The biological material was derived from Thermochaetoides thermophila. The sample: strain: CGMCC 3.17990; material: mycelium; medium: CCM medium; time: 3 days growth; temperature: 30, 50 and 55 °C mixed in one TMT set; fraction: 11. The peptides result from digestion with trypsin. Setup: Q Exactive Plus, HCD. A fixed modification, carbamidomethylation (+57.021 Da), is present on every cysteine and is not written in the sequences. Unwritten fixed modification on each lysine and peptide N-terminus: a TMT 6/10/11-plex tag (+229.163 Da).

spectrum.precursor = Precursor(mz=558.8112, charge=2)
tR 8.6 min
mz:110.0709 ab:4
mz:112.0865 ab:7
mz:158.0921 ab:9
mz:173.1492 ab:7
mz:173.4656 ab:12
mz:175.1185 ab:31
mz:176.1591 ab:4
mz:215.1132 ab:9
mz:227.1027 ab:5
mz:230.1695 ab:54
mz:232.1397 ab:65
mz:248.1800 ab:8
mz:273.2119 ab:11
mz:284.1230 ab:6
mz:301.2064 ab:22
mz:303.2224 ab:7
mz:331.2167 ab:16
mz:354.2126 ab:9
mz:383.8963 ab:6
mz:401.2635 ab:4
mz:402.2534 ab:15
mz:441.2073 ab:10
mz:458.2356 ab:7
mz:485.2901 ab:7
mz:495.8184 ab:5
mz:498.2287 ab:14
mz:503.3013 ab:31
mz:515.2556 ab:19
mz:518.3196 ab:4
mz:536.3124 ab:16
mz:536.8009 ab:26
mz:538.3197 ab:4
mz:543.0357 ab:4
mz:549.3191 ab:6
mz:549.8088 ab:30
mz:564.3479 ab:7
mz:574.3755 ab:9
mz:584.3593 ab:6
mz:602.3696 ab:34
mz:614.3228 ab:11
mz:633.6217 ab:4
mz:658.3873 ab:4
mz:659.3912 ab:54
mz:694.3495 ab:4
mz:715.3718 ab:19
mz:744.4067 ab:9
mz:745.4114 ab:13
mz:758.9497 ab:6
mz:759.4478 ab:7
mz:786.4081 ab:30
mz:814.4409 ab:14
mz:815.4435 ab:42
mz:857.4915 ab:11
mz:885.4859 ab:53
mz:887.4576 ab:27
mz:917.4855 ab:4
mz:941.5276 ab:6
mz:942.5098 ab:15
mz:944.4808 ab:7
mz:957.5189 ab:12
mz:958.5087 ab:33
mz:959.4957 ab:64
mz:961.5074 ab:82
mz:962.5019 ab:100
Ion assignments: 175.12 y1 +R, 232.14 y2 +G, 458.24 y4 +PE, 515.26 y5 +G, 614.32 y6 +V, 715.37 y7 +T, 786.41 y8 +A, 331.22 b1 +T, 402.25 b2 +A, 503.30 b3 +T, 602.37 b4 +V, 659.39 b5 +G, 885.49 b7 +PE, 942.51 b8 +G, 158.09 y1-NH3, 215.11 y2-NH3, 441.21 y4-NH3, 498.23 y5-NH3, 485.29 b3-H2O, 584.36 b4-H2O, 303.22 a1, 574.38 a4, 857.49 a7, 549.81 p-H2O 2+, 227.10 int. PE, 284.12 int. GPE, 112.09 imm R-NH3, 230.17 intact tag
Sequence: TATVGPEGR (prob. 99%)
PTMs: only the fixed ones
Elemental formula: C44[13C]4H82N13[15N]O16
Calculated mass: 1115.6138 Da
Intensity explained: 49%
Bonds covered: 7 of 8
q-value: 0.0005
Protein: Lipoyl synthase, mitochondrial (CTHT_0014790, G0S1T9)
Location: 101-109
Protein's organism: Chaetomium thermophilum
Neutral mass: 1115.608 Da
Order taken from the database: P6-E7